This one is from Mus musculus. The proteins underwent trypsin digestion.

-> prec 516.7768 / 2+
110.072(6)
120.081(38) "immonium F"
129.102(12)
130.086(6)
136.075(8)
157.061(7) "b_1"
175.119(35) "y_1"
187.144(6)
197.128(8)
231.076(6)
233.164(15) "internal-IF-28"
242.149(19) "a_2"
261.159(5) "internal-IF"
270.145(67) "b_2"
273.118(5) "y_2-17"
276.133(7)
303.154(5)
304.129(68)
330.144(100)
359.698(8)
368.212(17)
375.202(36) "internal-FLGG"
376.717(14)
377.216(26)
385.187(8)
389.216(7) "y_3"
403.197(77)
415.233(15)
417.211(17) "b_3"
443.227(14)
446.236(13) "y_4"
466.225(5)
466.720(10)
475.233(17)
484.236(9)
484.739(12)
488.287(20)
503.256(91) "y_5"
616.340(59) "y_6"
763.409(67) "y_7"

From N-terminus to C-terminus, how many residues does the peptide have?
Length: 9 residues.

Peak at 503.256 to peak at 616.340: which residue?
Spacing 113.084 -> leucine or isoleucine (L/I), residue mass 113.084.

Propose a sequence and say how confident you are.
(+27.99)-QIFLGGVDR
Posterior probability: 90%
Competing matches: n/a

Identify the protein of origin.
ADP/ATP translocase 1 (Slc25a4, P48962), residues 97 to 105.